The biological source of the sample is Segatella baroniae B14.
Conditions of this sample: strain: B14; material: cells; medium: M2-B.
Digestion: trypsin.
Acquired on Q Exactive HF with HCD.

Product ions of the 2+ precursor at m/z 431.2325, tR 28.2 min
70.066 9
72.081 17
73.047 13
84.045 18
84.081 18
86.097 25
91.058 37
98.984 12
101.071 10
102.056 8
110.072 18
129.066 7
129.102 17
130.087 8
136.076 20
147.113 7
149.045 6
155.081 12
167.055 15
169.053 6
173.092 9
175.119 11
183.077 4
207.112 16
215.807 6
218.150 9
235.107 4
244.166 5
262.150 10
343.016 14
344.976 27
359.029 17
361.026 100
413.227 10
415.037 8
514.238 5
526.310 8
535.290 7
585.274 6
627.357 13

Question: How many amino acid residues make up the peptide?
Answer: A total of 7 residues.

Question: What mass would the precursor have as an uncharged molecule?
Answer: The expression (m/z − 1.00728) × 2 evaluates to 860.450 Da.

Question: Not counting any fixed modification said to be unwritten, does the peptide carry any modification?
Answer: No, nothing to report.

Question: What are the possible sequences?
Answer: AYTITHR
Est. probability: 0.98

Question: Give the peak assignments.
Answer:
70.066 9 unknown
72.081 17 unknown
73.047 13 unknown
84.045 18 unknown
84.081 18 unknown
86.097 25 immonium L/I
91.058 37 unknown
98.984 12 unknown
101.071 10 unknown
102.056 8 unknown
110.072 18 immonium H
129.066 7 unknown
129.102 17 unknown
130.087 8 unknown
136.076 20 immonium Y
147.113 7 unknown
149.045 6 unknown
155.081 12 unknown
167.055 15 unknown
169.053 6 unknown
173.092 9 unknown
175.119 11 y1
183.077 4 unknown
207.112 16 a2
215.807 6 unknown
218.150 9 unknown
235.107 4 b2
244.166 5 unknown
262.150 10 unknown
343.016 14 unknown
344.976 27 unknown
359.029 17 unknown
361.026 100 unknown
413.227 10 y3
415.037 8 unknown
514.238 5 unknown
526.310 8 y4
535.290 7 unknown
585.274 6 unknown
627.357 13 y5